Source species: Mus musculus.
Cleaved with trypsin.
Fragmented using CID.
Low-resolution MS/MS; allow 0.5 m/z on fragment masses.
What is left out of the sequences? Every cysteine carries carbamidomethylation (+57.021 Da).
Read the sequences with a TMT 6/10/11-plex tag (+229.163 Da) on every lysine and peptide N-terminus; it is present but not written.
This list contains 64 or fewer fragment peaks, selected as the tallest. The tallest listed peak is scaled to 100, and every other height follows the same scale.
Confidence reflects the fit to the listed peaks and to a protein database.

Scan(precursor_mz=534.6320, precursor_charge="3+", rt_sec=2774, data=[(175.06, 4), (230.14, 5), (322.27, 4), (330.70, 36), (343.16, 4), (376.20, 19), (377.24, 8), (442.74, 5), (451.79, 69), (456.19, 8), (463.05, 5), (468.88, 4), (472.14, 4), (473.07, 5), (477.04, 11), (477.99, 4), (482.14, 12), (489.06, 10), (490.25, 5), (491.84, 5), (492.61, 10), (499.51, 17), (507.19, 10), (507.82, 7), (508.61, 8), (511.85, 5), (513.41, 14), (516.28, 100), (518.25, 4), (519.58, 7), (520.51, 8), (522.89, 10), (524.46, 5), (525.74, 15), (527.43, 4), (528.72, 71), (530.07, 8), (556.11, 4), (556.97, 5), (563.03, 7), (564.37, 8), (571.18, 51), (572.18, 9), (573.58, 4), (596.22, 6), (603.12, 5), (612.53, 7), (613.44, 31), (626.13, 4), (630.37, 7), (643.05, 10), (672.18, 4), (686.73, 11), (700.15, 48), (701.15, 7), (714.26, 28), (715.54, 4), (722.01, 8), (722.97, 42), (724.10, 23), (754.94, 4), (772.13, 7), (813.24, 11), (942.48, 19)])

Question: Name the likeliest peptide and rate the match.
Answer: LIDELENSQRR
Posterior probability: 0.99
Close rivals: none

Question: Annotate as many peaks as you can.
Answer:
175.06	y1+
330.70	y5++
343.16	b1+
451.79	y7++
456.19	b2+
507.19	y8-H2O++
516.28	y8++
571.18	b3+
573.58	y9++
630.37	y10++
700.15	b4+
701.15	b4+ 13C
714.26	b10++
813.24	b5+
942.48	b6+